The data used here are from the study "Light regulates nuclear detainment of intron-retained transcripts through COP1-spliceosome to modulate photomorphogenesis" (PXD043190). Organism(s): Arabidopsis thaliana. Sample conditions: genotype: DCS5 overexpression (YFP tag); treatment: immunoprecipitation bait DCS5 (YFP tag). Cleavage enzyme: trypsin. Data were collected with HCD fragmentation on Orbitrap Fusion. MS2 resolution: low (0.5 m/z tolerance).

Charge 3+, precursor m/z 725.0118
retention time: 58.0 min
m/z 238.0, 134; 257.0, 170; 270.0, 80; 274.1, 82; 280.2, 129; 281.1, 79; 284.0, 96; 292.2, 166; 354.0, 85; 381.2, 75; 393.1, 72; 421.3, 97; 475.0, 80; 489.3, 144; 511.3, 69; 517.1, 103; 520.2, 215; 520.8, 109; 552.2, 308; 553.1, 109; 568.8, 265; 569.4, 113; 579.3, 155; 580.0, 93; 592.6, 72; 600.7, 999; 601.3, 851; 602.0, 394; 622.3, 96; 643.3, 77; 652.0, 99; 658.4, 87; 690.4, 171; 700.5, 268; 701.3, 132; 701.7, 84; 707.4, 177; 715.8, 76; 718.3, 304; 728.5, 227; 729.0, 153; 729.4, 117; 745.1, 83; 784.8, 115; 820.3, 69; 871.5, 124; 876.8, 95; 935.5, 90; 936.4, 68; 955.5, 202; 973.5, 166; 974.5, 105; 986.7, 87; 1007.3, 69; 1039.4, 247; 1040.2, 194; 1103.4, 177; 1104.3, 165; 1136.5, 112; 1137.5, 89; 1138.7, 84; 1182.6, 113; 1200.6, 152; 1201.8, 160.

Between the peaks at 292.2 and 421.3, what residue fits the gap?
The gap amounts to 129.1; the matching residue is glutamate (E) at residue mass 129.0.

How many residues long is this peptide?
Number of residues: 20.

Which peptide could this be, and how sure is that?
SGFEPSIPSAPPADLQEQM[+15.9949]R (confident, 99%)

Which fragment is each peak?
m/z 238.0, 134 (none); 257.0, 170 (none); 270.0, 80 (none); 274.1, 82 (b3-H2O+); 280.2, 129 (none); 281.1, 79 (none); 284.0, 96 (none); 292.2, 166 (b3+); 354.0, 85 (none); 381.2, 75 (none); 393.1, 72 (a4+); 421.3, 97 (b4+); 475.0, 80 (none); 489.3, 144 (none); 511.3, 69 (none); 517.1, 103 (none); 520.2, 215 (none); 520.8, 109 (none); 552.2, 308 (y9++); 553.1, 109 (none); 568.8, 265 (none); 569.4, 113 (none); 579.3, 155 (y4+); 580.0, 93 (none); 592.6, 72 (none); 600.7, 999 (y10++); 601.3, 851 (none); 602.0, 394 (none); 622.3, 96 (none); 643.3, 77 (none); 652.0, 99 (none); 658.4, 87 (none); 690.4, 171 (none); 700.5, 268 (none); 701.3, 132 (none); 701.7, 84 (none); 707.4, 177 (y5+); 715.8, 76 (none); 718.3, 304 (b7+); 728.5, 227 (y13++); 729.0, 153 (none); 729.4, 117 (none); 745.1, 83 (none); 784.8, 115 (y14++); 820.3, 69 (y6+); 871.5, 124 (none); 876.8, 95 (none); 935.5, 90 (y7+); 936.4, 68 (y7+ M+1); 955.5, 202 (none); 973.5, 166 (b10+); 974.5, 105 (b10+ M+1); 986.7, 87 (none); 1007.3, 69 (none); 1039.4, 247 (none); 1040.2, 194 (none); 1103.4, 177 (y9+); 1104.3, 165 (none); 1136.5, 112 (none); 1137.5, 89 (none); 1138.7, 84 (none); 1182.6, 113 (none); 1200.6, 152 (y10+); 1201.8, 160 (none).